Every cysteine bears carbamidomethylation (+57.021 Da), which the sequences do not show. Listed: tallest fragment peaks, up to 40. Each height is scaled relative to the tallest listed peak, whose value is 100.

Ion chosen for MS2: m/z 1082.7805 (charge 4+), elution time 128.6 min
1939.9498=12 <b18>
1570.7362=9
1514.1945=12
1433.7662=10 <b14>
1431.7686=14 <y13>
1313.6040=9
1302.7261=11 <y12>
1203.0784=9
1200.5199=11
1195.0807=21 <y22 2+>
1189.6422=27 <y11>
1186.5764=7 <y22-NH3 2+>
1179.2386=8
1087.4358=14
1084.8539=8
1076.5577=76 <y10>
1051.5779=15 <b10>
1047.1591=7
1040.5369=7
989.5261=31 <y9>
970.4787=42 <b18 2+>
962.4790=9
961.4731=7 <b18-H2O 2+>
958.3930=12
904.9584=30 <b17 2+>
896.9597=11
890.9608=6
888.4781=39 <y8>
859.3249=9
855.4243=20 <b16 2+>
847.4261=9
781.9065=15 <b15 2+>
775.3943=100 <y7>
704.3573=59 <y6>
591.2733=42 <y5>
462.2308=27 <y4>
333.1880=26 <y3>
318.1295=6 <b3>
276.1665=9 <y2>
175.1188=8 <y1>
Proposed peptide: TTDVTGIIHLPEGVEM(+15.99)VMPGDNTEMNVELISTIAIEEGTR
Assignment confidence: 80%
Close rivals: TTDVTGIIHLPEGVEMVM(+15.99)PGDNTEMNVELISTIAIEEGTR (prob. 20%)
The doubt is over which residue is modified.
Measured neutral mass: 4327.093 Da

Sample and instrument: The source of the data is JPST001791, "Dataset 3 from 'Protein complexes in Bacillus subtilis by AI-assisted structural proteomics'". This sample is of Bacillus subtilis subsp. subtilis str. 168 origin. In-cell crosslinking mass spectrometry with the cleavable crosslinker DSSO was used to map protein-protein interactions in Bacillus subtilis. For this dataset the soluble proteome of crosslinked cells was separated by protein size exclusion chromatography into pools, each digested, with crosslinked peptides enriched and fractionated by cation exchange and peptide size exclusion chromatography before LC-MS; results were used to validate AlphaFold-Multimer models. Sample conditions: strain: 168; material: cells, soluble proteome; treatment: in-cell crosslinking with DSSO; extract: crosslinked peptides enriched by cation exchange and size exclusion chromatography. Digestion enzyme: trypsin. Recorded on Orbitrap Fusion Lumos.